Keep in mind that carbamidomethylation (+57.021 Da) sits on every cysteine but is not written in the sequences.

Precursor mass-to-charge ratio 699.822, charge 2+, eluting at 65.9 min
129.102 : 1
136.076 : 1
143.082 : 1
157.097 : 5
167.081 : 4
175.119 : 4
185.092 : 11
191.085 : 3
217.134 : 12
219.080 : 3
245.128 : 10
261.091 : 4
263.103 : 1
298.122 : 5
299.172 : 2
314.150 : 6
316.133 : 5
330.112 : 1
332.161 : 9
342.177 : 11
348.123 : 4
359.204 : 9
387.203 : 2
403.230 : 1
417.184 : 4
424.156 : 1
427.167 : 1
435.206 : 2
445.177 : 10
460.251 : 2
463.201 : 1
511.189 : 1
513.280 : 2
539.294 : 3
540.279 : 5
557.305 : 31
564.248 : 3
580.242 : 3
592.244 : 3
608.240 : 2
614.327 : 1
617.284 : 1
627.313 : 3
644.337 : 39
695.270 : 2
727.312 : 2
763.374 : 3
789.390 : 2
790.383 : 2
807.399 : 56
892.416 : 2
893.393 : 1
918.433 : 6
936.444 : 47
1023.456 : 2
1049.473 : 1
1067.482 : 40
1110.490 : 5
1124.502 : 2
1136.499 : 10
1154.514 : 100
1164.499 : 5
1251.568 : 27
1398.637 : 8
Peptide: FPSMEYSPTPSR
Probability correct: 99%
Chemical formula: C62H91N15O20S | Explained intensity: 92% | Bonds covered: 10 of 11 | Source protein: Uncharacterized protein (g.18179, A0A1B6FYU9) | Location: 264-275 | Neutral mass: 1397.629 Da | Order not fixed by the main ion series: P10-S11
Peak annotations:
129.102 : 1 <?>
136.076 : 1 <immonium Y>
143.082 : 1 <?>
157.097 : 5 <int PS-CO>
167.081 : 4 <int PS-H2O>
175.119 : 4 <y1>
185.092 : 11 <int PS>
191.085 : 3 <int SM-CO>
217.134 : 12 <a2>
219.080 : 3 <int SM>
245.128 : 10 <b2>
261.091 : 4 <int ME>
263.103 : 1 <?>
298.122 : 5 <int PSM-H2O>
299.172 : 2 <?>
314.150 : 6 <b3-H2O>
316.133 : 5 <int PSM>
330.112 : 1 <int SME-H2O>
332.161 : 9 <b3>
342.177 : 11 <y3-NH3>
348.123 : 4 <int SME>
359.204 : 9 <y3>
387.203 : 2 <?>
403.230 : 1 <?>
417.184 : 4 <?>
424.156 : 1 <int MEY>
427.167 : 1 <?>
435.206 : 2 <a4>
445.177 : 10 <int PSME>
460.251 : 2 <y4>
463.201 : 1 <b4>
511.189 : 1 <int SMEY>
513.280 : 2 <?>
539.294 : 3 <y5-H2O>
540.279 : 5 <y5-NH3>
557.305 : 31 <y5>
564.248 : 3 <a5>
580.242 : 3 <?>
592.244 : 3 <b5>
608.240 : 2 <int PSMEY>
614.327 : 1 <?>
617.284 : 1 <y11-H2O²⁺>
627.313 : 3 <y6-NH3>
644.337 : 39 <y6>
695.270 : 2 <int PSMEYS>
727.312 : 2 <?>
763.374 : 3 <?>
789.390 : 2 <y7-H2O>
790.383 : 2 <?>
807.399 : 56 <y7>
892.416 : 2 <?>
893.393 : 1 <?>
918.433 : 6 <y8-H2O>
936.444 : 47 <y8>
1023.456 : 2 <?>
1049.473 : 1 <y9-H2O>
1067.482 : 40 <y9>
1110.490 : 5 <?>
1124.502 : 2 <?>
1136.499 : 10 <y10-H2O>
1154.514 : 100 <y10>
1164.499 : 5 <?>
1251.568 : 27 <y11>
1398.637 : 8 <parent>

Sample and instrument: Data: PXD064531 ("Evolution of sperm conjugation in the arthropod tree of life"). Recorded for this sample: organism: Cuerna striata; material: spermatostyles (pooled from several males); extract: SDS-PAGE gel slice, in-gel tryptic digest; fraction: gel slice 2. Proteolytic enzyme: trypsin. Measurements were performed with Orbitrap Fusion Lumos as the instrument.